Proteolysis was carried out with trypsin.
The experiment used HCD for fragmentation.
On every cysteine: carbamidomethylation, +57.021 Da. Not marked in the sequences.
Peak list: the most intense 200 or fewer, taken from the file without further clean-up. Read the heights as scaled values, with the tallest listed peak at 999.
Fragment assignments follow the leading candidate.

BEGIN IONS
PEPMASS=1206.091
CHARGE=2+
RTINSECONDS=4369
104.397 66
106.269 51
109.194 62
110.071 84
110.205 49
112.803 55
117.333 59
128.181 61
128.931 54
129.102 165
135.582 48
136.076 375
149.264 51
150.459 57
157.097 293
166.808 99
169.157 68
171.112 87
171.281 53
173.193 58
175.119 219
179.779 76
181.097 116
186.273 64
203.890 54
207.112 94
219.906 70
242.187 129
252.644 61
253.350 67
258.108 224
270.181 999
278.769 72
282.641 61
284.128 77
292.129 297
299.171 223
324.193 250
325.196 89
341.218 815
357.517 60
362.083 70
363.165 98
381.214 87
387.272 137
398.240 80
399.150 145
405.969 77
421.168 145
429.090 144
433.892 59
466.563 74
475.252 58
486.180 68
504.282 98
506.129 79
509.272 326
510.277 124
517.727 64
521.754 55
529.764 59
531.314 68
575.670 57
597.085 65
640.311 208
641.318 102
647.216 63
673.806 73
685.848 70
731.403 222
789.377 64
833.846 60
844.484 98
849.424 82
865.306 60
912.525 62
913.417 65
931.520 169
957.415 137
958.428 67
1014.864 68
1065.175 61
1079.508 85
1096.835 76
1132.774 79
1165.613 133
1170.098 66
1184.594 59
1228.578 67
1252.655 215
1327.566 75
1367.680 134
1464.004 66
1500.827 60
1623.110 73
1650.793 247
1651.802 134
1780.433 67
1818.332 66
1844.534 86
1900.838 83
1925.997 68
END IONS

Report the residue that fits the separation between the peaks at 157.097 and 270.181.
Peak-to-peak difference 113.084; matches leucine or isoleucine (L/I), residue mass 113.084.

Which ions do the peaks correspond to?
270.181 [b2]; 341.218 [b3]; 136.076 [immonium Y]; 157.097 [b1]; 1650.793 [y15]; 731.403 [y6]; 175.119 [y1]; 1252.655 [y11]; 931.520 [y8]; 129.102 [a1]; 399.150 [internal PADD]; 421.168 [internal YQE]; 387.272 [y3]; 1651.802 [y15 13C]; 1367.680 [y12]; 1165.613 [y10]; 242.187 [a2]; 504.282 [b4]; 363.165 [internal AYQ]; 844.484 [y7]; 486.180 [internal PADDS]

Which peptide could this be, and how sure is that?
{"(+43.01)-LIAYQEPADDSSFSLSQEVLR": "99%"}

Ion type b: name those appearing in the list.
b1, b2, b3 and b4.

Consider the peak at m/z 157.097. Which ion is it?
The ion b1 accounts for m/z 157.097: the first residue (L), charge 1+.

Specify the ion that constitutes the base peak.
mz=270.181; ion=b2; description=the first 2 residues (LI), charge 1+